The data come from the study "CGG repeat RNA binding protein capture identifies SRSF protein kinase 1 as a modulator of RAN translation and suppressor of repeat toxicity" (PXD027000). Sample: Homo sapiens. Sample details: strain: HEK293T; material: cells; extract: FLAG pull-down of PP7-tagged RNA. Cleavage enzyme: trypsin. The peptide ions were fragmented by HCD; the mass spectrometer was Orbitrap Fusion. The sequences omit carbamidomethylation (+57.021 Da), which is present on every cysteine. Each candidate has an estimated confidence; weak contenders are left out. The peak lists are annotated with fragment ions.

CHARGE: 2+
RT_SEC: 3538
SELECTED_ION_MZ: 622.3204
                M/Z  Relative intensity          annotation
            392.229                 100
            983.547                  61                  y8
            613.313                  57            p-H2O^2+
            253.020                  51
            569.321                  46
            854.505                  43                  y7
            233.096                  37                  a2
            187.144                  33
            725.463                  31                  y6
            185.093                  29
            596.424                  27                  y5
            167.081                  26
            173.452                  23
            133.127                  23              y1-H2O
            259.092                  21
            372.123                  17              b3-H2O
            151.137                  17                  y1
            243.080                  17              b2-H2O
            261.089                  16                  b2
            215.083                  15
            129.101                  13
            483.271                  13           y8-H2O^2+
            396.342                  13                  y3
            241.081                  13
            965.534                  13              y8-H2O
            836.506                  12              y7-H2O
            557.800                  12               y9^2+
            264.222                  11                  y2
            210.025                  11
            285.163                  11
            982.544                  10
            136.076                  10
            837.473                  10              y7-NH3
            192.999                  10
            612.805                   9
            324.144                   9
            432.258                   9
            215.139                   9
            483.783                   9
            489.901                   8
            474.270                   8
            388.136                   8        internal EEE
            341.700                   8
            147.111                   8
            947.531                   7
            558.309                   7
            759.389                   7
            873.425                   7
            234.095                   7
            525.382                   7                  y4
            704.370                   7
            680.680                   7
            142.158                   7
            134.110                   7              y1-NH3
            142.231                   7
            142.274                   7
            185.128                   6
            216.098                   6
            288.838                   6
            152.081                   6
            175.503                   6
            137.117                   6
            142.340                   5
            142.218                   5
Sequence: EMEEEAEK(+4)LK(+4), 99%
Monoisotopic mass: 1242.6253 Da; Precursor error: +0.7 ppm; Intensity explained: 42%; Bond coverage: 9 of 9; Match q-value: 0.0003; Order not shown by the fragments: none